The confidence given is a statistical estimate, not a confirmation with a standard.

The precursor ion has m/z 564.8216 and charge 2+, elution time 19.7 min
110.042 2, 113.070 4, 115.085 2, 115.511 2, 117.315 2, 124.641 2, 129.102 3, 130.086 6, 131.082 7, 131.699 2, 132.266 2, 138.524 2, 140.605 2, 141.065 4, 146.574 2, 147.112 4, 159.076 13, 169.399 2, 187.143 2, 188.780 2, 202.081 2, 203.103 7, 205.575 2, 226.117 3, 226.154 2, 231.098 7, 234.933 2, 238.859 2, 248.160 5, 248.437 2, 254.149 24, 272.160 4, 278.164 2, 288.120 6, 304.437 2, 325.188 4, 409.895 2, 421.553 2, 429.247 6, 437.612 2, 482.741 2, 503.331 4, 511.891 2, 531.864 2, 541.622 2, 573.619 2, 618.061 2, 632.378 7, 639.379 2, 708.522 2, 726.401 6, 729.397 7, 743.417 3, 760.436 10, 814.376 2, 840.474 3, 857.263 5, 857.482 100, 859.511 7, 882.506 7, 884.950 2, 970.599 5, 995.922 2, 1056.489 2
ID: GTLPQERVTK
Match probability: 0.99
Monoisotopic mass: 1127.6299 Da | Backbone bonds with an ion: 7 of 9 | Species: Homo sapiens | Order not fixed by the main ion series: G1-T2, R7-V8
Identified fragments: 147.112 y1 | 248.160 y2 | 503.331 y4 | 632.378 y5 | 760.436 y6 | 857.482 y7 | 429.247 y7²⁺ | 159.076 b2 | 272.160 b3 | 129.102 y1-H2O | 130.086 y1-NH3 | 141.065 b2-H2O | 254.149 b3-H2O | 131.082 a2 | 226.117 int(PQ)

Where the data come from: The specimen is from Homo sapiens. Proteolysis: trypsin. The method of fragmentation was HCD.